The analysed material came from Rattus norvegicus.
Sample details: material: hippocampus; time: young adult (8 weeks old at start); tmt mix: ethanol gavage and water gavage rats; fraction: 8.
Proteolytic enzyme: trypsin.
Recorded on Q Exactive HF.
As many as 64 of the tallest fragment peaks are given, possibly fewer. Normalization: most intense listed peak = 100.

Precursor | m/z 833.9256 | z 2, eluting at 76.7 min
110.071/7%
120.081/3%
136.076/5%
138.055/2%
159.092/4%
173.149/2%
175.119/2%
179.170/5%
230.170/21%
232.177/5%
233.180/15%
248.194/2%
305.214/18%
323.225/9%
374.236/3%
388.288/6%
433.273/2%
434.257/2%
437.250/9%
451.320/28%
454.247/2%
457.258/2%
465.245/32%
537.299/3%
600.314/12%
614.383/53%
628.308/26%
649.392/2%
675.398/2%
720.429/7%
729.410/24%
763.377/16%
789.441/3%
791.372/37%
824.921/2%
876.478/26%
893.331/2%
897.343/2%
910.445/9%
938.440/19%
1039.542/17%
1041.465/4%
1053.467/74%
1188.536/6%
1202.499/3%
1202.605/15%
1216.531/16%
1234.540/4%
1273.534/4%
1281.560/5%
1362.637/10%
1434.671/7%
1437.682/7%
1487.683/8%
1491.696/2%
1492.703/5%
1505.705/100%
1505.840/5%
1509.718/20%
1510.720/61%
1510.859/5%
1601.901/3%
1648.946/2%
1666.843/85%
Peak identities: {"y1": 451.320, "y2": 614.383, "y3": 729.410, "y4": 876.478, "y5": 1039.542, "y6": 1202.605, "b1": 465.245, "b2": 628.308, "b3": 791.372, "b4": 938.440, "b5": 1053.467, "b6": 1216.531, "a1": 437.250, "a2": 600.314, "a3": 763.377, "a4": 910.445, "a6": 1188.536, "precursor-H2O 2+": 824.921, "precursor": 1666.843, "imm(F)": 120.081, "imm(Y)": 136.076, "whole tag": 305.214}
Likeliest peptide: [TMTpro]-C[Carbamidomethyl]YYFDYK[TMTpro], 0.99
Chemical formula: C67[13C]14H113N11[15N]4O20S | Precursor error: +0.5 ppm | Share of listed intensity explained: 59% | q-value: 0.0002 | Protein's organism: Rattus norvegicus | Precursor neutral mass: 1665.837 Da | Order not shown by the fragments: none